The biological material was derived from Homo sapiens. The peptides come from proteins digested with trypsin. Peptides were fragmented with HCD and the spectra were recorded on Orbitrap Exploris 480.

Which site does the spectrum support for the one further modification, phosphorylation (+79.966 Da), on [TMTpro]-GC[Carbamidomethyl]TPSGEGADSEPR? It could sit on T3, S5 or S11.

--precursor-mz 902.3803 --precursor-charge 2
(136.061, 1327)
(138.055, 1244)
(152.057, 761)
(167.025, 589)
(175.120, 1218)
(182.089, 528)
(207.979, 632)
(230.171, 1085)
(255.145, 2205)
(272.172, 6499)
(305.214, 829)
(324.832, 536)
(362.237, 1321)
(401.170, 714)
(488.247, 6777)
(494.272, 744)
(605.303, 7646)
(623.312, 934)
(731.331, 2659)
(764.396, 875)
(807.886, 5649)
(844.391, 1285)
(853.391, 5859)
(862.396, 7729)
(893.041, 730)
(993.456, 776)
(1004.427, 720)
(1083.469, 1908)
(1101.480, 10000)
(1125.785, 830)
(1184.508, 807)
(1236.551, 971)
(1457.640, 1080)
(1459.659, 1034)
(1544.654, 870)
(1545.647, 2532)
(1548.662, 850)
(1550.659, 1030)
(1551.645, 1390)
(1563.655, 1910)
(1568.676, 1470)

Modified at T3: [TMTpro]-GC[Carbamidomethyl]T[Phospho]PSGEGADSEPR. ion(s): y10 at 1004.427 and y11 at 1101.480 | fits: T3 | does not fit: S5. Putting the modification on T3 matches y4 at 488.247, y7 at 731.331 and y11 at 1101.480; putting it on S11 does not.

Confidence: very high
Peak assignments: 175.12 [y1], 255.15 [y2-NH3], 272.17 [y2], 305.21 [intact tag], 362.24 [b1], 488.25 [y4], 494.27 [a2], 605.30 [b3-H3PO4], 731.33 [y7], 853.39 [prec-H3PO4++], 1004.43 [y10], 1083.47 [y11-H2O], 1101.48 [y11], 1184.51 [y12-H3PO4]